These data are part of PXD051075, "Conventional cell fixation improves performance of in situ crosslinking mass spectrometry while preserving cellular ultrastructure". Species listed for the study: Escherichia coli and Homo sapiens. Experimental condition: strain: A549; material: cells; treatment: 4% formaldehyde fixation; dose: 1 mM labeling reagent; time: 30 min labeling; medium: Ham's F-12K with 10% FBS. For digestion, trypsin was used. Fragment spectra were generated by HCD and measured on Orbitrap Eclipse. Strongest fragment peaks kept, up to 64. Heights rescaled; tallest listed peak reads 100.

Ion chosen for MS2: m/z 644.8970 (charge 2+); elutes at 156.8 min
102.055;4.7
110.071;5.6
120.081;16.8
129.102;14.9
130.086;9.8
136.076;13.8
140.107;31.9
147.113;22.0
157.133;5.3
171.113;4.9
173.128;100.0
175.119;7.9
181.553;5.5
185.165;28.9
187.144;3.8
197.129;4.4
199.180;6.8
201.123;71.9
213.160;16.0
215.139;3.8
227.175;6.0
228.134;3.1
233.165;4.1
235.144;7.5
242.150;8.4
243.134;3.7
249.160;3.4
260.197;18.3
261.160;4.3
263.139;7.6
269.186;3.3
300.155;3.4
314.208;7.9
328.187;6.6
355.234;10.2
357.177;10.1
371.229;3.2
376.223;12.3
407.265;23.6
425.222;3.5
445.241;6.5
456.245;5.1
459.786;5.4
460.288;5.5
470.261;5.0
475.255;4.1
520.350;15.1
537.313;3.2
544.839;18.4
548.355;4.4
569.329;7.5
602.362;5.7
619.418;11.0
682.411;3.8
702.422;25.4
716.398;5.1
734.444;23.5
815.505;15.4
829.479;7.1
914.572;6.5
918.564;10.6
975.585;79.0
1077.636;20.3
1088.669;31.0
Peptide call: SLLGK[Propionyl]DVLFLK (90%)
Monoisotopic mass: 1287.7802 Da
Explained intensity: 73%
Bonds covered: 9 of 10
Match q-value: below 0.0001
Neutral mass: 1287.779 Da
Order not shown by the fragments: S1-L2
Fragment annotation:
102.055;4.7 unknown
110.071;5.6 unknown
120.081;16.8 F immonium
129.102;14.9 y(1)-H2O
130.086;9.8 y(1)-NH3
136.076;13.8 unknown
140.107;31.9 unknown
147.113;22.0 y(1)
157.133;5.3 unknown
171.113;4.9 int(LG)
173.128;100.0 a(2)
175.119;7.9 unknown
181.553;5.5 unknown
185.165;28.9 int(VL-CO)
187.144;3.8 unknown
197.129;4.4 unknown
199.180;6.8 int(LL-CO)
201.123;71.9 b(2)
213.160;16.0 int(VL)
215.139;3.8 unknown
227.175;6.0 int(LL)
228.134;3.1 unknown
233.165;4.1 int(LF-CO)
235.144;7.5 unknown
242.150;8.4 int(GK[Propionyl])
243.134;3.7 unknown
249.160;3.4 unknown
260.197;18.3 y(2)
261.160;4.3 int(LF)
263.139;7.6 unknown
269.186;3.3 unknown
300.155;3.4 int(K[Propionyl]D)
314.208;7.9 b(3)
328.187;6.6 int(DVL)
355.234;10.2 int(LGK[Propionyl])
357.177;10.1 int(GK[Propionyl]D)
371.229;3.2 b(4)
376.223;12.3 b(7)-H2O^2+
407.265;23.6 y(3)
425.222;3.5 unknown
445.241;6.5 unknown
456.245;5.1 int(GK[Propionyl]DV)
459.786;5.4 y(7)^2+
460.288;5.5 y(7)^2+ iso1
470.261;5.0 int(LGK[Propionyl]D)
475.255;4.1 int(DVLF)
520.350;15.1 y(4)
537.313;3.2 unknown
544.839;18.4 y(9)^2+
548.355;4.4 unknown
569.329;7.5 unknown
602.362;5.7 unknown
619.418;11.0 y(5)
682.411;3.8 unknown
702.422;25.4 unknown
716.398;5.1 unknown
734.444;23.5 y(6)
815.505;15.4 unknown
829.479;7.1 unknown
914.572;6.5 unknown
918.564;10.6 y(7)
975.585;79.0 y(8)
1077.636;20.3 unknown
1088.669;31.0 y(9)